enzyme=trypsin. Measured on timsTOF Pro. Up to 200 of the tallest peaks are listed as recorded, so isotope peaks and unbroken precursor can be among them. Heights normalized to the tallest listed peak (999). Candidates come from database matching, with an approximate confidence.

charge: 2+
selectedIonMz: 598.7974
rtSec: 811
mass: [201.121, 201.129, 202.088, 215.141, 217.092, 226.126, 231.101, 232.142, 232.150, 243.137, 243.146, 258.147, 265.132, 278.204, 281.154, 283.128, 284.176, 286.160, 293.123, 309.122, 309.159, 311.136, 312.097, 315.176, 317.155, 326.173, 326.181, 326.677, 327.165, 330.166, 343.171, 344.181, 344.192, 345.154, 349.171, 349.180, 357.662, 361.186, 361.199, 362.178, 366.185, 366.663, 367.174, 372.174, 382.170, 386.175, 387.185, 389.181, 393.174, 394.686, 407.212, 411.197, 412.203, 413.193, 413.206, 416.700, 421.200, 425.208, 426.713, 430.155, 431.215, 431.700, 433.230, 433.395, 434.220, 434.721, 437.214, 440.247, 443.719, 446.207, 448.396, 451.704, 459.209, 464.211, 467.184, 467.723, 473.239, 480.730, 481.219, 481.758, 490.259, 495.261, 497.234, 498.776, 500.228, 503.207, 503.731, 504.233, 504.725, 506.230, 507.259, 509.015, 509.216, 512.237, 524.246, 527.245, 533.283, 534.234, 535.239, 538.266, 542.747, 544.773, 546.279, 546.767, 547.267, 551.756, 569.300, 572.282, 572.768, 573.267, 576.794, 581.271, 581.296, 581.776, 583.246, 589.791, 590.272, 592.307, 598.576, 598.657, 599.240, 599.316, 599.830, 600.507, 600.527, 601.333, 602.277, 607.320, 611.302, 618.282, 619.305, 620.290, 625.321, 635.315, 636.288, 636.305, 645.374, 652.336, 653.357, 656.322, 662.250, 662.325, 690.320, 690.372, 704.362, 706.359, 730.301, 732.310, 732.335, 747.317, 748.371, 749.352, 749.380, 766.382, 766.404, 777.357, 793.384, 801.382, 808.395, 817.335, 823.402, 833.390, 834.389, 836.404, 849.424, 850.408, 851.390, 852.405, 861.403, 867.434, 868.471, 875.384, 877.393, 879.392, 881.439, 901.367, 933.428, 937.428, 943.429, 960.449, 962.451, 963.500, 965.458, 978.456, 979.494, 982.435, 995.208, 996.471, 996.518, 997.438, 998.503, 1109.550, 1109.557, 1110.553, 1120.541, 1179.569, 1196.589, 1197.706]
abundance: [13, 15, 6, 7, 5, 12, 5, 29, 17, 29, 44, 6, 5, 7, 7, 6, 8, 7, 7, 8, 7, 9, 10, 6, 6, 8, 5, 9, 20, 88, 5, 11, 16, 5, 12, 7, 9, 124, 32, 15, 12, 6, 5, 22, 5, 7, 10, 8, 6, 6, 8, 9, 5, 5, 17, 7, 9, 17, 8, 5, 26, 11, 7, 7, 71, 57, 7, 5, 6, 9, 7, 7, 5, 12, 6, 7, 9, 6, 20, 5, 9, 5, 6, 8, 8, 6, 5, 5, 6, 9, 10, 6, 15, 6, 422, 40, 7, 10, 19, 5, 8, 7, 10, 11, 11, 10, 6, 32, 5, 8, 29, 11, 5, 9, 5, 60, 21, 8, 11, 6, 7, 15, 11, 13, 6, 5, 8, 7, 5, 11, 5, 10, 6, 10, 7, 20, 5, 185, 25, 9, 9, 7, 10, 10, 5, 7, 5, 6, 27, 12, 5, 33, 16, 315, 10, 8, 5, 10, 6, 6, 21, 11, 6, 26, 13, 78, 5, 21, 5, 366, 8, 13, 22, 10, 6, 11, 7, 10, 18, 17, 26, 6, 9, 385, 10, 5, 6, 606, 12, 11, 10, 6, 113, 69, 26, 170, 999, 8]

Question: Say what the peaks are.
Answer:
- 1196.589: parent
- 996.471: y8
- 524.246: y4
- 978.456: y8-H2O
- 867.434: y7
- 766.382: y6
- 652.336: y5
- 361.186: y3
- 1109.557: y9
- 330.166: b3
- 850.408: y7-NH3
- 434.220: y7²⁺
- 1110.553: y9 iso1
- 589.791: parent-H2O²⁺
- 434.721: y7²⁺ iso1
- 243.146: int(NK)
- 527.245: b5-H2O
- 749.352: y6-NH3
- 232.142: y2
- 431.215: b4
- 836.404: b7
- 413.206: b4-H2O
- 425.208: y7-H2O²⁺
- 344.192: int(TNK)
- 849.424: y7-H2O
- 201.121: b2
- 344.181: int(IET)
- 546.767: y9-NH3²⁺
- 547.267: y9-NH3²⁺ iso1
- 635.315: y5-NH3
- 546.279: y9-H2O²⁺
- 507.259: int(TNKY)
- 506.230: y4-H2O
- 656.322: b6-NH3
- 326.677: y5²⁺
- 965.458: b8
- 473.239: int(ETNK)
- 326.173: int(IET-H2O)
- 343.171: y3-H2O
- 748.371: y6-H2O
- 326.181: int(TNK-H2O)

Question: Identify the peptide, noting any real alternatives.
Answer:
* SIETNKYEGR (0.99)

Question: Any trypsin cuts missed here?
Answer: The peptide has 1, after K6.

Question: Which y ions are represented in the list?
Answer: y2, y3, y4, y5, y6, y7, y8 and y9.